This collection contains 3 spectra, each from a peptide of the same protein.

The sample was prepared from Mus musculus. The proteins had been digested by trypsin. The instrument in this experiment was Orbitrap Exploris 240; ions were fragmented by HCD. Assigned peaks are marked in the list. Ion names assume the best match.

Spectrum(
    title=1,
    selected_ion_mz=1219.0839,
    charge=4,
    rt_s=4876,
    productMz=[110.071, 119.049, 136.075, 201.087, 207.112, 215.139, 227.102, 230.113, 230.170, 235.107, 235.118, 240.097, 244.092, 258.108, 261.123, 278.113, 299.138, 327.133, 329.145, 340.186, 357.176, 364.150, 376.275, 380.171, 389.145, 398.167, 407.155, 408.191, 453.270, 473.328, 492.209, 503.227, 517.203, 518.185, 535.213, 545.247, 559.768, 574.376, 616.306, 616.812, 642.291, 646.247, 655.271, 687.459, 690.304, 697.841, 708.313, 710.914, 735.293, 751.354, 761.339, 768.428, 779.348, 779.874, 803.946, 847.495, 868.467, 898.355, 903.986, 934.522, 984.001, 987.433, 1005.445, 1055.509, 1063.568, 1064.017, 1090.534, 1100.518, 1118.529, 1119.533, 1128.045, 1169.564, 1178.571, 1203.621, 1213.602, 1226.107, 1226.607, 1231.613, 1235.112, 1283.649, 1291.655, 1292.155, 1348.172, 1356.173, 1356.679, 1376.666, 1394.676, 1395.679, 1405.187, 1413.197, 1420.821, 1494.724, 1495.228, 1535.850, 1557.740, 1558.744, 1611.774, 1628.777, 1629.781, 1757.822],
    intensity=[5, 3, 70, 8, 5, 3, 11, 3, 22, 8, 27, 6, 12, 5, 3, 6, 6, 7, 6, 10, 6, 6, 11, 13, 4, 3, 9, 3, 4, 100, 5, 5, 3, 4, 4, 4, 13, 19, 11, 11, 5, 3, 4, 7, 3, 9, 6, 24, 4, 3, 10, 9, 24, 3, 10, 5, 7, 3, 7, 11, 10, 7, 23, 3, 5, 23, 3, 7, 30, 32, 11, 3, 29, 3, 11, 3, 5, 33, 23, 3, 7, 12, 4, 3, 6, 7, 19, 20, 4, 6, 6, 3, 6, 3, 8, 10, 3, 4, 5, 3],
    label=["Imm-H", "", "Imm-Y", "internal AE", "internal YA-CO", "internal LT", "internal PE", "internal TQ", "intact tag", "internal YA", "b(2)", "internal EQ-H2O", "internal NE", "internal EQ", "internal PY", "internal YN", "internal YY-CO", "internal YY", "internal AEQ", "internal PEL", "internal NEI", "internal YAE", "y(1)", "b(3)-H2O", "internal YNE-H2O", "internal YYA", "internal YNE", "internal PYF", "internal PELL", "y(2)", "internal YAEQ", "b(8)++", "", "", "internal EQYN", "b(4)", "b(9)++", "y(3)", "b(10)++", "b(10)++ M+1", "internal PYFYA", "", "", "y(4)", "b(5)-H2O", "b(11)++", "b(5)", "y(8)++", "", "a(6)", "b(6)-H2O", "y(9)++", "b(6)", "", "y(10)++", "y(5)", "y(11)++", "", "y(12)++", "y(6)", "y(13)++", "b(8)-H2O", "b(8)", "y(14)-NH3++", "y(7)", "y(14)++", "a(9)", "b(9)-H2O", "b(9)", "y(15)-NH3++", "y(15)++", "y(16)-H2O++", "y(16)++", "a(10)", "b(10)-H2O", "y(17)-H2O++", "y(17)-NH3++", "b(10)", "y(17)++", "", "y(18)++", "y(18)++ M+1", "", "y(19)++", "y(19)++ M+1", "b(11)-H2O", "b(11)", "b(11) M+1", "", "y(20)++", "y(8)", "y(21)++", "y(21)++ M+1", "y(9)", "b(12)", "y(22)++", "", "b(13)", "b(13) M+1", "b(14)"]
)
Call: HPYFYAPELLYYAEQYNEILTQC[+57.0215]C[+57.0215]AEADK[+229.1629]ESC[+57.0215]LTPK[+229.1629], firm

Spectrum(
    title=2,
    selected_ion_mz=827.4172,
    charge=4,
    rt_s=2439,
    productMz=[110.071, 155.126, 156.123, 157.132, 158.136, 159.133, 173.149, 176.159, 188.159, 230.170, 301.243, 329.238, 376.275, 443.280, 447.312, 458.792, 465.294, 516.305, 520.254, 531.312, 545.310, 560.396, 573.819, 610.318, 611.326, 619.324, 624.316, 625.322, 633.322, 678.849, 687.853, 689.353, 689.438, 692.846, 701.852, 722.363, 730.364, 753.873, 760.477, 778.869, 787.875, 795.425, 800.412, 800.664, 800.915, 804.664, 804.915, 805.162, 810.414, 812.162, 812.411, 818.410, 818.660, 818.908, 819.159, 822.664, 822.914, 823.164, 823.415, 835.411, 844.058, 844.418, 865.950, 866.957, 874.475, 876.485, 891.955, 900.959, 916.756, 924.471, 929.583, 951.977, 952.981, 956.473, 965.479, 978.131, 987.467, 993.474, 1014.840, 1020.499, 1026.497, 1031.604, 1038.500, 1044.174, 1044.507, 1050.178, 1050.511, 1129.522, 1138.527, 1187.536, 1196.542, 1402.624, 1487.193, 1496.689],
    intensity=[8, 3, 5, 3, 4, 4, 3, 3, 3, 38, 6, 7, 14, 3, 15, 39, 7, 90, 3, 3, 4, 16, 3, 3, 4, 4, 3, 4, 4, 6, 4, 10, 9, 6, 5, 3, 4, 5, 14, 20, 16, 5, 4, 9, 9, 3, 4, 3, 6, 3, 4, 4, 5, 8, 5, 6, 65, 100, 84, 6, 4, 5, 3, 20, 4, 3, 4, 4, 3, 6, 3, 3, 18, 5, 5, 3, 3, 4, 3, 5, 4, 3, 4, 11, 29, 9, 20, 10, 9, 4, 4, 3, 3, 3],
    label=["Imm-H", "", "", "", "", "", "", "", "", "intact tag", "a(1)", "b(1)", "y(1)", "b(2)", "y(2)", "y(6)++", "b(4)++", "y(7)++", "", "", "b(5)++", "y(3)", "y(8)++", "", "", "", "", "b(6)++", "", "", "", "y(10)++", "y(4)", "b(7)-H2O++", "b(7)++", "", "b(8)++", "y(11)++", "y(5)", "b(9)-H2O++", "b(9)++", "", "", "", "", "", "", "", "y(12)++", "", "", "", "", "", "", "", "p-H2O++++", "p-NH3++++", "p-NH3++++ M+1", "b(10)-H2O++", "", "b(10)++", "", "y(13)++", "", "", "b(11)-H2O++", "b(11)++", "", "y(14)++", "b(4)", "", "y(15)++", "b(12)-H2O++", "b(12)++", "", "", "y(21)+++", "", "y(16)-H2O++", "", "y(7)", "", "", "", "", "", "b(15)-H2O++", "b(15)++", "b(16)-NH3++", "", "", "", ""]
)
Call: [+229.1629]-VNK[+229.1629]EC[+57.0215]C[+57.0215]H[+15.9949]GDLLEC[+57.0215]ADDRAELAK[+229.1629], good

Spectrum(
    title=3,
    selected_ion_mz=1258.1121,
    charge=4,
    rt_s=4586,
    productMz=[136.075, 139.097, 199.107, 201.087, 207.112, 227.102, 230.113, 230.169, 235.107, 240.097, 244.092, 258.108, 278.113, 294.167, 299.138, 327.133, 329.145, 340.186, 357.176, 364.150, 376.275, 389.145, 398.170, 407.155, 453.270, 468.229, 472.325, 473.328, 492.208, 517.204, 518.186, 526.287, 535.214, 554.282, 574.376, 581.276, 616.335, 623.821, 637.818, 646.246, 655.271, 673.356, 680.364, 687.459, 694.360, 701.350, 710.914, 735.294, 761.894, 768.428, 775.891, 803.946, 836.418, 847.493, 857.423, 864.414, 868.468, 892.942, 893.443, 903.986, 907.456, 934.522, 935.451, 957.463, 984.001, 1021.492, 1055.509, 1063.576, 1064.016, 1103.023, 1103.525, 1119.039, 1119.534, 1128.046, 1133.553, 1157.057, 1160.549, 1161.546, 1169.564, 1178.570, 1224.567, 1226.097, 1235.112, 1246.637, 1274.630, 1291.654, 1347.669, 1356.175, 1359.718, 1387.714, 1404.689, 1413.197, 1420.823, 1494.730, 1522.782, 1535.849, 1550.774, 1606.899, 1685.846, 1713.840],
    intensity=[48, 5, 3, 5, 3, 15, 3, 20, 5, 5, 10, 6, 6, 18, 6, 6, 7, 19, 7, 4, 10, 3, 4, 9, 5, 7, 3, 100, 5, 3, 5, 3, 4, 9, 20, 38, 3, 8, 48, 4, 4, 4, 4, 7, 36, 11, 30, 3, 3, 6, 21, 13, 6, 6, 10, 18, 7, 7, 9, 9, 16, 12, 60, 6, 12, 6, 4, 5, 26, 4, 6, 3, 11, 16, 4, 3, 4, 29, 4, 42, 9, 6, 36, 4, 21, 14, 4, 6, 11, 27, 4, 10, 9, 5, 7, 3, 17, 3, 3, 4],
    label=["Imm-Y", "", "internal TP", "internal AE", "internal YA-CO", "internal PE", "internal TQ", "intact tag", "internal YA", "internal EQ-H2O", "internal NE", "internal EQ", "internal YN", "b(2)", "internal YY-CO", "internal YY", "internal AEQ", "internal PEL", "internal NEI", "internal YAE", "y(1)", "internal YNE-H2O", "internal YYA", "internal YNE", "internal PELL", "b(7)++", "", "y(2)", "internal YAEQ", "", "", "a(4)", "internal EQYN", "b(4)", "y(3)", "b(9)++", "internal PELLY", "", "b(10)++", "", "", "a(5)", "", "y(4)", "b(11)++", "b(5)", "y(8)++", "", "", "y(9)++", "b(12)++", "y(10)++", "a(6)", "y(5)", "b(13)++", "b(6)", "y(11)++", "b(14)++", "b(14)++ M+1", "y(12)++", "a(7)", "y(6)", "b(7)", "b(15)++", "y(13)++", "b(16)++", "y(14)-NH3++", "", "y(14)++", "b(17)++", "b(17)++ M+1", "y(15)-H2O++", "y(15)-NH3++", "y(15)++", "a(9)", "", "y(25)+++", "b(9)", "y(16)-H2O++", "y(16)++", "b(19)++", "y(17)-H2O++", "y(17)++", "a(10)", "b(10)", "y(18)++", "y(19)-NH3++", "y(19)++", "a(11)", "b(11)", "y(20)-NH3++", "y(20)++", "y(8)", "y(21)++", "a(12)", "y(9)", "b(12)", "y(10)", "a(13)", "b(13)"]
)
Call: RHPYFYAPELLYYAEQYNEILTQC[+57.0215]C[+57.0215]AEADK[+229.1629]ESC[+57.0215]LTPK[+229.1629], firm

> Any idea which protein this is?
Albumin (Alb, P07724).

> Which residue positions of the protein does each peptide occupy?
RHPYFYAPELLYYAEQYNEILTQCCAEADKESCLTPK (169-205), HPYFYAPELLYYAEQYNEILTQCCAEADKESCLTPK (170-205), VNKECCHGDLLECADDRAELAK (265-286).

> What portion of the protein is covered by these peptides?
Out of 608 residues, 59; that is 10%.